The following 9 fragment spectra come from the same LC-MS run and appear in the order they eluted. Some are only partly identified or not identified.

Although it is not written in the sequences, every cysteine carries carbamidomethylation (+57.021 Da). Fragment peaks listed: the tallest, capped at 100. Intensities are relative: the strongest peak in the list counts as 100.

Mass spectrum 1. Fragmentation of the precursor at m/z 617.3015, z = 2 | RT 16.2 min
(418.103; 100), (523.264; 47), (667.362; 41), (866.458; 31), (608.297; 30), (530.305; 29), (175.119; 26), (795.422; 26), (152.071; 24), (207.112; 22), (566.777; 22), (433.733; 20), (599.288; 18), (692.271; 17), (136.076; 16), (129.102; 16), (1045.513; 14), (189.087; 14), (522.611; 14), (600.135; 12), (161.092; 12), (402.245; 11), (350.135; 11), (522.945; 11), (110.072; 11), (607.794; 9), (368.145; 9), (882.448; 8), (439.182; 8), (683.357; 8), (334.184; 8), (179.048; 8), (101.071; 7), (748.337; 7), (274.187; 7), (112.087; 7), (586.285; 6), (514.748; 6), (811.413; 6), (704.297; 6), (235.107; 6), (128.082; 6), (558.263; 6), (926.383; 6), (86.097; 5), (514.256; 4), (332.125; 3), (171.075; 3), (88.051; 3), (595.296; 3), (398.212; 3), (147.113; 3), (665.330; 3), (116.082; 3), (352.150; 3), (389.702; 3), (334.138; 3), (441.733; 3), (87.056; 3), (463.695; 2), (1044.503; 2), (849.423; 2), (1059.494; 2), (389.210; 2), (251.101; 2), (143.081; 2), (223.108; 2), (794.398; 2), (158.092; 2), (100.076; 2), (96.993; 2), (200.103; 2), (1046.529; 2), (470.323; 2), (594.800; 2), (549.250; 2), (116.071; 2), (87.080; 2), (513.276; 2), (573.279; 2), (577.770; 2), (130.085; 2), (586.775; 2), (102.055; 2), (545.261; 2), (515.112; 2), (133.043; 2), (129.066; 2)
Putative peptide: unidentified

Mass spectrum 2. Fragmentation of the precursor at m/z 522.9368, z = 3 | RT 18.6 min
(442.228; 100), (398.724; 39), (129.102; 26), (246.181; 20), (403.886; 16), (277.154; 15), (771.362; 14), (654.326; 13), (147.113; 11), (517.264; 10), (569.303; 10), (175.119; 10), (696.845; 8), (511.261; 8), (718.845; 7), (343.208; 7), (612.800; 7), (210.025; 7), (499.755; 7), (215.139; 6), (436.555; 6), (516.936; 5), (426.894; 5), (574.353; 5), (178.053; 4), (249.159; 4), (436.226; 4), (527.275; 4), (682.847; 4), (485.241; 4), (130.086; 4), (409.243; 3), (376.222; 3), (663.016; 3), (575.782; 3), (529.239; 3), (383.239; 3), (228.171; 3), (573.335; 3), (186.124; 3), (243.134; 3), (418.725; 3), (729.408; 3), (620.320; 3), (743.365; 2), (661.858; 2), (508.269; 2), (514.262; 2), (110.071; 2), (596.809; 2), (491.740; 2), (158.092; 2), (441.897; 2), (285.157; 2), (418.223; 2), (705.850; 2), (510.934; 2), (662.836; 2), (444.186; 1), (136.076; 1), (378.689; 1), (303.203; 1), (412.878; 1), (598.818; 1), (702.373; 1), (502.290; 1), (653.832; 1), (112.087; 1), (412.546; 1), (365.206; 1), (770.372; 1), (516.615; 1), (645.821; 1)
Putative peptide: LEN[+0.9840]RQEARPEPAR (prob. 95%)
Matched peaks:
112.087  imm R-NH3
158.092  y1-NH3
175.119  y1
215.139  a2
243.134  b2
285.157  y5(2+)
343.208  y3
398.724  y7(2+)
403.886  y10(3+)
442.228  y11(3+)
485.241  y12(3+)
499.755  b8(2+)
514.262  b4
516.936  prec-H2O(3+)
517.264  prec-NH3(3+)
527.275  y9(2+)
529.239  internal-EN[+0.9840]RQ
569.303  y5
596.809  y10-NH3(2+)
612.800  b10(2+)
653.832  y11-H2O(2+)
654.326  y11-NH3(2+)
662.836  y11(2+)
696.845  b12(2+)
718.845  y12-NH3(2+)
743.365  a6
771.362  b6

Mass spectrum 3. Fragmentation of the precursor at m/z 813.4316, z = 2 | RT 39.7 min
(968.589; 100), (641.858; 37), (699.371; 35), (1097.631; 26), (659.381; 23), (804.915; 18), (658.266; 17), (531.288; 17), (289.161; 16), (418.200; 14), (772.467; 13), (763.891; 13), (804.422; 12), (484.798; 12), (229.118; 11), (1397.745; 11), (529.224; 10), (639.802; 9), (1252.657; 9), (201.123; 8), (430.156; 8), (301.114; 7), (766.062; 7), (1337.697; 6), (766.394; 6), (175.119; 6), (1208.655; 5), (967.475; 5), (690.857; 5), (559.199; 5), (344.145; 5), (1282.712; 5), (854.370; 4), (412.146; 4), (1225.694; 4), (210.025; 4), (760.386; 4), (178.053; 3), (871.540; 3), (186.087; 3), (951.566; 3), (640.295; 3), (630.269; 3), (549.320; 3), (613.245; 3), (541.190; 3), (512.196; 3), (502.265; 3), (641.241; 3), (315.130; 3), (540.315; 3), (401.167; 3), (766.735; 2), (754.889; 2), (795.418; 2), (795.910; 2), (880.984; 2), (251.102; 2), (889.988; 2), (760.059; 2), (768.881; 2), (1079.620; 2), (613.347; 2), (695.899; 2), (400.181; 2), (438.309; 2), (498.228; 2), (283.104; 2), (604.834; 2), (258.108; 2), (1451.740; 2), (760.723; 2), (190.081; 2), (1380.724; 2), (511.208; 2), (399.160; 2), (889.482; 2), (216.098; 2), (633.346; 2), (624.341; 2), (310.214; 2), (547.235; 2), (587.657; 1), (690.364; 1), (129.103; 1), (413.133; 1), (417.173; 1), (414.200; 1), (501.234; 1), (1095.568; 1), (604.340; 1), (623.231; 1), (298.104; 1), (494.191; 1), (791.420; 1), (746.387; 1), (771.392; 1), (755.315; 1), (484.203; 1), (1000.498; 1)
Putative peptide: VEN[+0.9840]GQEPVIKLENR (prob. 99%)
Matched peaks:
175.119  y1
186.087  internal-GQ
201.123  a2
229.118  b2
258.108  internal-QE
289.161  y2
301.114  internal-N[+0.9840]GQ
310.214  internal-PVI
315.130  internal-GQE
344.145  b3
401.167  b4
418.200  y3
430.156  internal-EN[+0.9840]GQ
438.309  internal-PVIK
484.798  y8(2+)
511.208  b5-H2O
512.196  b5-NH3
529.224  b5
531.288  y4
540.315  y9-H2O(2+)
549.320  y9(2+)
604.340  y10-H2O(2+)
604.834  b11(2+)
613.347  y10(2+)
630.269  a6
633.346  y11-NH3(2+)
641.241  b6-NH3
641.858  y11(2+)
658.266  b6
659.381  y5
690.364  y12-H2O(2+)
690.857  y12-NH3(2+)
699.371  y12(2+)
754.889  y13-H2O(2+)
755.315  b7
763.891  y13(2+)
772.467  y6
804.422  prec-H2O(2+)
804.915  prec-NH3(2+)
871.540  y7
951.566  y8-NH3
967.475  b9
968.589  y8
1079.620  y9-H2O
1095.568  b10
1097.631  y9
1208.655  b11
1225.694  y10
1282.712  y11
1337.697  b12
1380.724  y12-NH3
1397.745  y12
1451.740  b13

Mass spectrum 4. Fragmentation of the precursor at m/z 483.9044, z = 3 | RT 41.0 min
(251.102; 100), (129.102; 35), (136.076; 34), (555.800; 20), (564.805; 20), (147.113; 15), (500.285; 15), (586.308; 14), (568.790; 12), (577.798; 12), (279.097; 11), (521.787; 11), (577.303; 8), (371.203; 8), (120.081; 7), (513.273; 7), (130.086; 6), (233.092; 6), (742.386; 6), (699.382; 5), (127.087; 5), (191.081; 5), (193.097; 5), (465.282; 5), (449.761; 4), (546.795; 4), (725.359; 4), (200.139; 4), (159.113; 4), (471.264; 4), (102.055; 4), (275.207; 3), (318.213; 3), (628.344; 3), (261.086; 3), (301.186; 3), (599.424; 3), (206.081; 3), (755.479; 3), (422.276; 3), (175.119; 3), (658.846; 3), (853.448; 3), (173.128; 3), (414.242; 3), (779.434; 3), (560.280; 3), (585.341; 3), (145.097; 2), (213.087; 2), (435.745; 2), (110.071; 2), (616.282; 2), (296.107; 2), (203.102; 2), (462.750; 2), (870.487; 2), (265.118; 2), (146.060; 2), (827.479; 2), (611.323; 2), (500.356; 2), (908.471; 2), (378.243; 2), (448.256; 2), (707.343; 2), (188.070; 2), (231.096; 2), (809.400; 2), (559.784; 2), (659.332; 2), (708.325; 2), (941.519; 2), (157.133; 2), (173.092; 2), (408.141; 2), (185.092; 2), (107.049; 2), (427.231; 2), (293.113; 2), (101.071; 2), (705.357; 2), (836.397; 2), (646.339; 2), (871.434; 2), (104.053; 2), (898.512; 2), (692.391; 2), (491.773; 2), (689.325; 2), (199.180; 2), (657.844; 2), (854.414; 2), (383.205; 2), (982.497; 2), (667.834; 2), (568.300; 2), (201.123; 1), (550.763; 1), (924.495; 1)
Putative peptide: DYETAKNYFK[+43.0058]K (prob. 90%)
Matched peaks:
102.055  imm E
120.081  imm F
129.102  y1-H2O
130.086  y1-NH3
136.076  imm Y
145.097  internal-TA-CO
147.113  y1
173.092  internal-TA
200.139  internal-AK
203.102  internal-ET-CO
213.087  internal-ET-H2O
231.096  internal-ET
251.102  a2
261.086  b2-H2O
265.118  internal-YE-CO
279.097  b2
293.113  internal-YE
301.186  y2-NH3
318.213  y2
408.141  b3
427.231  y6-NH3(2+)
435.745  y6(2+)
448.256  y3-NH3
462.750  y7-NH3(2+)
465.282  y3
471.264  y7(2+)
513.273  y8-NH3(2+)
521.787  y8(2+)
577.303  y9-H2O(2+)
577.798  y9-NH3(2+)
586.308  y9(2+)
611.323  y4-NH3
628.344  y4
659.332  y10-NH3(2+)
667.834  y10(2+)
708.325  b6
725.359  y5-NH3
742.386  y5
853.448  y6-NH3
870.487  y6
924.495  y7-NH3
941.519  y7

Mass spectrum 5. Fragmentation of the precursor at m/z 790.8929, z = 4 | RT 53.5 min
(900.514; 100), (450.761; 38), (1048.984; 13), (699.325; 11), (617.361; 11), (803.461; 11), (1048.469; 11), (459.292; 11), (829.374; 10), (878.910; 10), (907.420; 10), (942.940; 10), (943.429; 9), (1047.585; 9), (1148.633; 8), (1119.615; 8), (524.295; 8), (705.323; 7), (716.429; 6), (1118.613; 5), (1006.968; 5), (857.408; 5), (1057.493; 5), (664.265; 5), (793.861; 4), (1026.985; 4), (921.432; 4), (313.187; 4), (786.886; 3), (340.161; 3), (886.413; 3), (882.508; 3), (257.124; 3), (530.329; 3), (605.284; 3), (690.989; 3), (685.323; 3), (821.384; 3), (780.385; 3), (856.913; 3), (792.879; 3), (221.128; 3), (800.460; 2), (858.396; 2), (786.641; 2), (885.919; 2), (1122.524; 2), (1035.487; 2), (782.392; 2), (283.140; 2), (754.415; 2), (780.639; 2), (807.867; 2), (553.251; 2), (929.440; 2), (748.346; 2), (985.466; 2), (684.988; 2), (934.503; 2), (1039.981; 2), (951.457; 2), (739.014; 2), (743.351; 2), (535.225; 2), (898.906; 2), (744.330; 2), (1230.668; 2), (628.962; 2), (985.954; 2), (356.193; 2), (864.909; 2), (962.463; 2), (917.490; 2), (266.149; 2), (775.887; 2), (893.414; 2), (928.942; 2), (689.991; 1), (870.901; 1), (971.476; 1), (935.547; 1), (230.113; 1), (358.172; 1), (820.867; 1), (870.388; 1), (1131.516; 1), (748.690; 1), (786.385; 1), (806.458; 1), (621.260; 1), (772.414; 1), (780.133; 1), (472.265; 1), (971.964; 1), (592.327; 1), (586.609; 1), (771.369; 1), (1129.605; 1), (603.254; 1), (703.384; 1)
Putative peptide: [+43.0058]-EGPAHEPKFQYCVAVGAQTFPSVSAPSKK (prob. 50%); or something else (prob. 50%)
Matched peaks:
230.113  internal-QT
257.124  internal-GAQ
313.187  internal-PSK
356.193  internal-VGAQ
358.172  internal-GAQT
450.761  y9(2+)
459.292  y4
524.295  y10(2+)
530.329  y5
535.225  b5
553.251  b14(3+)
605.284  b16(3+)
617.361  y6
628.962  b17(3+)
664.265  b6
705.323  b19(3+)
716.429  y7
786.385  prec-H2O(4+)
786.641  prec-NH3(4+)
786.886  prec-NH3(4+) 13C
793.861  b13(2+)
803.461  y8
820.867  b14-NH3(2+)
829.374  b14(2+)
870.388  b15-NH3(2+)
878.910  b15(2+)
882.508  y9-H2O
898.906  b16-NH3(2+)
900.514  y9
907.420  b16(2+)
942.940  b17(2+)
1006.968  b18(2+)
1047.585  y10
1048.984  b19-NH3(2+)
1057.493  b19(2+)
1148.633  y11

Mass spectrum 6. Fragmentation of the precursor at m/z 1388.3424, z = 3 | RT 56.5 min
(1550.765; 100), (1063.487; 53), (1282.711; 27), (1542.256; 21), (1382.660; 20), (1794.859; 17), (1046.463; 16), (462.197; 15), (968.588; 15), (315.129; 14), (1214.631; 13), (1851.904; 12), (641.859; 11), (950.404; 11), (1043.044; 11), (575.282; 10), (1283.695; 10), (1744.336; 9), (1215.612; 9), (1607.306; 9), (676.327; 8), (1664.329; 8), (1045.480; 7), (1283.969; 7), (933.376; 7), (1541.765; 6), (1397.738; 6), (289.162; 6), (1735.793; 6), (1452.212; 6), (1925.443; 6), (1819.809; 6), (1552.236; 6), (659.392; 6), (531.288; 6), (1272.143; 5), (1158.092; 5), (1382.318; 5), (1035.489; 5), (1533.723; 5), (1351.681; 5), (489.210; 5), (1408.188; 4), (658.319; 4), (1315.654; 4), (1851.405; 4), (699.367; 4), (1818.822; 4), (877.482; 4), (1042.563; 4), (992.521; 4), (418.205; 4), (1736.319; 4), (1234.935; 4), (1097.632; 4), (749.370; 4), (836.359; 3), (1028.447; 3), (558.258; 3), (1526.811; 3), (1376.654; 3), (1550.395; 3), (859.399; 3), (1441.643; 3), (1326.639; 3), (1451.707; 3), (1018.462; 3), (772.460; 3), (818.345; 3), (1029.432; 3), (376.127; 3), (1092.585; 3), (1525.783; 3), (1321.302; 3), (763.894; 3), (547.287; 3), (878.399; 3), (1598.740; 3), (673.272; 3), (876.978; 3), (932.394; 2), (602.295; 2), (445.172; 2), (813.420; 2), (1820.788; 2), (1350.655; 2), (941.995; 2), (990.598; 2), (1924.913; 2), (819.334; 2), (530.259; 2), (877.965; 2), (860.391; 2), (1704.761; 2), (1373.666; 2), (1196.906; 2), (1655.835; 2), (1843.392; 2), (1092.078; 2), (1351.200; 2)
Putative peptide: NAEFLTCNIPTSNASNNMVTTEKVEN[+0.9840]GQEPVIKLENR (prob. 99%)
Matched peaks:
289.162  y2
315.129  b3
376.127  internal-TCN
418.205  y3
445.172  b4-NH3
462.197  b4
489.210  internal-LTCN
531.288  y4
547.287  a5
558.258  b5-NH3
575.282  b5
641.859  y11(2+)
658.319  b6-H2O
676.327  b6
699.367  y12(2+)
763.894  y13(2+)
772.460  y6
813.420  y14(2+)
818.345  b7-H2O
819.334  b7-NH3
836.359  b7
877.482  y15(2+)
932.394  b8-H2O
933.376  b8-NH3
941.995  y16(2+)
950.404  b8
968.588  y8
992.521  y17(2+)
1035.489  a9
1043.044  y18(2+)
1045.480  b9-H2O
1046.463  b9-NH3
1063.487  b9
1092.585  y19(2+)
1097.632  y9
1158.092  y20(2+)
1272.143  y22(2+)
1282.711  y11
1315.654  y23(2+)
1326.639  y35(3+)
1382.660  prec-NH3(3+)
1397.738  y12
1408.188  y25(2+)
1451.707  y26(2+)
1452.212  y26(2+) 13C
1541.765  y28-H2O(2+)
1542.256  y28-NH3(2+)
1550.765  y28(2+)
1607.306  y29(2+)
1664.329  y30(2+)
1744.336  y31(2+)
1794.859  y32(2+)
1851.405  y33(2+)
1851.904  y33(2+) 13C

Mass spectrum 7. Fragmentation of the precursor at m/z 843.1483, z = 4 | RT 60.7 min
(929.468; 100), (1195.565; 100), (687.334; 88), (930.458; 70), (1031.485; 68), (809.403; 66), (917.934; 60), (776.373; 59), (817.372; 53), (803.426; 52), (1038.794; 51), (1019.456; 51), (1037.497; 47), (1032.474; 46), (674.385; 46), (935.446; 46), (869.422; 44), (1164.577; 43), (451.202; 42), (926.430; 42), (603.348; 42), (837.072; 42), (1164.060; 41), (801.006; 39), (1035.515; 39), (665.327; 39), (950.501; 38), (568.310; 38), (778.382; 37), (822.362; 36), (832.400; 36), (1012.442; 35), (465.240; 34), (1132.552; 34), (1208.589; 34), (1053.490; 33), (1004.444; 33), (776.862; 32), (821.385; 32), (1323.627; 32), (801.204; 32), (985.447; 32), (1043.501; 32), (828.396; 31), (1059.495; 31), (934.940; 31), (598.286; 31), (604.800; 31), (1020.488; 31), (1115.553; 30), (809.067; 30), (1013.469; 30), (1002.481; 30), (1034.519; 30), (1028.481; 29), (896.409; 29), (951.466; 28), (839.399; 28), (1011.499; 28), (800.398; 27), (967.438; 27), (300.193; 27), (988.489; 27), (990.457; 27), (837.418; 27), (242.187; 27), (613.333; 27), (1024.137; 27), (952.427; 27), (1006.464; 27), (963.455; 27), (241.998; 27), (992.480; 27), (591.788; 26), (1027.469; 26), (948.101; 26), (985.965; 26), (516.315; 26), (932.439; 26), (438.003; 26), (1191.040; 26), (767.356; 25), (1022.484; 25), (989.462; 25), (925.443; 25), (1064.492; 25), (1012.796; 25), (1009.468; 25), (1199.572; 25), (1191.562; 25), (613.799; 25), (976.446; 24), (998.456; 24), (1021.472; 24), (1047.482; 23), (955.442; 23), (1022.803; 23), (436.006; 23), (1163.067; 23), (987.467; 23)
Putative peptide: none found

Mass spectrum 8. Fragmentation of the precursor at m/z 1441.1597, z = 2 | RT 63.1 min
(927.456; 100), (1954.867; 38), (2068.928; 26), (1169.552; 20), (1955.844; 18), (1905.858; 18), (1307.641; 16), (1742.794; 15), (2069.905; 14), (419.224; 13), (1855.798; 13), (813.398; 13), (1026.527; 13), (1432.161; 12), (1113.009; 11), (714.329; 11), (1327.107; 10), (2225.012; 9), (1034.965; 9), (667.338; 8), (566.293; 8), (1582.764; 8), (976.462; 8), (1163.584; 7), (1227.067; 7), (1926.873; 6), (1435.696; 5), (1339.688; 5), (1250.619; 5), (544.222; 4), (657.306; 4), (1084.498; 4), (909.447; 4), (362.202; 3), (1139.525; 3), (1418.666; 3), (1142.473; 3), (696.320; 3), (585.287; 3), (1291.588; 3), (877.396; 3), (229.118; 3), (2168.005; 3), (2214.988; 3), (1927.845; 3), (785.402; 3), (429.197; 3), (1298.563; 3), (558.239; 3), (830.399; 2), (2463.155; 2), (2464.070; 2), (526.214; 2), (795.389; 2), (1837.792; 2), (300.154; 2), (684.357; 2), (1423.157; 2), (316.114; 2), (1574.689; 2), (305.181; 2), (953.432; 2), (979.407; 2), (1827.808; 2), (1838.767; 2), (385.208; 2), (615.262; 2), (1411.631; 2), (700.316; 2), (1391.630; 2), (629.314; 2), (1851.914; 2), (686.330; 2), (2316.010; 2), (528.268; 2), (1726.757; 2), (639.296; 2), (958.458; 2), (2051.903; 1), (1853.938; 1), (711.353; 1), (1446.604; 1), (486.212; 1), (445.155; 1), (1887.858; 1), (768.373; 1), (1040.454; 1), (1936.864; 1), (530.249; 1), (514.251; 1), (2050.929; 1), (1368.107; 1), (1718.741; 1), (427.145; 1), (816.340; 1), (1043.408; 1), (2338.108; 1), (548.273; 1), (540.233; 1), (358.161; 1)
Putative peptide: VEAEDVGVYYCAN[+0.9840]LQELPYTFGGGTK (prob. 70%); or VEAEDVGVYYCANLQ[+0.9840]ELPYTFGGGTK (prob. 20%)
The peaks do not settle the modification site.
Matched peaks for the leading candidate:
229.118  b2
300.154  b3
305.181  y3
316.114  internal-AED
362.202  y4
419.224  y5
429.197  b4
445.155  internal-EAED
526.214  b5-H2O
544.222  b5
566.293  y6
667.338  y7
700.316  b7
830.399  y8
909.447  y9-H2O
927.456  y9
1169.552  y21(2+)
1227.067  y22(2+)
1291.588  y23(2+)
1327.107  y24(2+)
1391.630  y25(2+)
1432.161  prec-H2O(2+)
1926.873  a17
1936.864  b17-H2O
1954.867  b17
2051.903  b18
2214.988  b19
2338.108  y21

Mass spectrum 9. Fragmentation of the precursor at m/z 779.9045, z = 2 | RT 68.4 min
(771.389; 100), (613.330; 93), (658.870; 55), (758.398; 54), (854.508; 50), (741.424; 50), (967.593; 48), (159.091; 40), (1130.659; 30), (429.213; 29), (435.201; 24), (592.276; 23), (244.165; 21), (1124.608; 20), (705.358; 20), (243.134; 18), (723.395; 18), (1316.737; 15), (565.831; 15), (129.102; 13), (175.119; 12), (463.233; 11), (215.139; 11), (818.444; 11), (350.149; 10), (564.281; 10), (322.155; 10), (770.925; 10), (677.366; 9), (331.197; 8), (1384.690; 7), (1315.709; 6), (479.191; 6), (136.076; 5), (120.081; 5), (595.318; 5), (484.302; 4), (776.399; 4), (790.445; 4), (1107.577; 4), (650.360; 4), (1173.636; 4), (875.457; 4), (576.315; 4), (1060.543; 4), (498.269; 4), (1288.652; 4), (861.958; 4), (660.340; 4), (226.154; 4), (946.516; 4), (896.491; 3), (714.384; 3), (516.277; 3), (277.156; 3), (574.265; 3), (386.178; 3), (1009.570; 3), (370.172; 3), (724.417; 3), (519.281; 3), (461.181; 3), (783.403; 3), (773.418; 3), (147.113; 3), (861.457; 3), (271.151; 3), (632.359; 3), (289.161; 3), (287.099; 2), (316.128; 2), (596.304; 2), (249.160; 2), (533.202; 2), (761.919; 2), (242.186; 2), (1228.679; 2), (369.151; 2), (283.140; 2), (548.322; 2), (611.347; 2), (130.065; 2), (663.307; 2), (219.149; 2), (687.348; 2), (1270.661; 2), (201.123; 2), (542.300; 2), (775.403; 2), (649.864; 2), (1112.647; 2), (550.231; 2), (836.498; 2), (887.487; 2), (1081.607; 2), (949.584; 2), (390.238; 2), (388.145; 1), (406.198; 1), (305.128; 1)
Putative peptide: [+43.0058]-ARDINAVLIDMER (prob. 70%); or something else (prob. 30%)
Matched peaks:
175.119  y1
271.151  b2
369.151  b3-NH3
386.178  b3
435.201  y3
533.202  y4-NH3
550.231  y4
663.307  y5
758.398  y6-H2O
771.389  prec-NH3(2+)
776.399  y6
783.403  b7
875.457  y7
896.491  b8
946.516  y8
1009.570  b9
1060.543  y9
1107.577  b10-NH3
1124.608  b10
1173.636  y10
1270.661  y11-H2O
1288.652  y11
1384.690  b12

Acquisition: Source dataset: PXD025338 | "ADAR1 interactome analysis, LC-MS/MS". Taxon: Homo sapiens. Recorded for this sample: strain: HEK-293T; material: cells. Peptides were produced with trypsin as the protease. The peptide ions were fragmented by HCD; the mass spectrometer was Q Exactive.